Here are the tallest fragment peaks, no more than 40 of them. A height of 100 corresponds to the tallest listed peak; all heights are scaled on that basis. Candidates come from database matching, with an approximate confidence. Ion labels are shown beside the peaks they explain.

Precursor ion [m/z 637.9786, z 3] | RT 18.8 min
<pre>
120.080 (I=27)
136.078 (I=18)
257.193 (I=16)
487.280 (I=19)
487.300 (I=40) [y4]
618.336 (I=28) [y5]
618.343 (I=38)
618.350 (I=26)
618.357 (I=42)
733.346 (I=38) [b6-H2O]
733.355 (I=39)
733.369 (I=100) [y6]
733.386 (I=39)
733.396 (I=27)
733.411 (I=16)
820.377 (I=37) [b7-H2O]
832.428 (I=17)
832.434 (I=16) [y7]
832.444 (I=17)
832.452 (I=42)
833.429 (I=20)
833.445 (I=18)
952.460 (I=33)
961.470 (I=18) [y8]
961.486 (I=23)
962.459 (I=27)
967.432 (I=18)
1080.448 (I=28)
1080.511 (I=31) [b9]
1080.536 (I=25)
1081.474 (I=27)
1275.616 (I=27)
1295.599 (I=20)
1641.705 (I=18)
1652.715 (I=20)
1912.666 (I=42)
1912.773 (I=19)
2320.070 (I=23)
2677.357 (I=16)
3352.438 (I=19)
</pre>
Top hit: LNHEQESLEVDMARLQ
Conf.: 90%
Molecular formula: C79H130N24O29S | Precursor mass error: -0.9 ppm | Share of listed intensity explained: 28% | Neutral mass: 1910.914 Da

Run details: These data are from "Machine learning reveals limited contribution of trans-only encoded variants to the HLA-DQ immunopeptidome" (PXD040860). Biological source: Homo sapiens. Sample details: run type: fraction series; strain: IHW09093; material: HLA-homozygous B lymphoblastoid cells; medium: RPMI with 15% fetal bovine serum and sodium pyruvate; extract: HLA-DQ-bound peptides (SPVL3 antibody affinity eluate); fraction: RP-HPLC fraction 22. Enzyme field: none; sample not digested. Tandem mass spectra were obtained on TripleTOF 5600.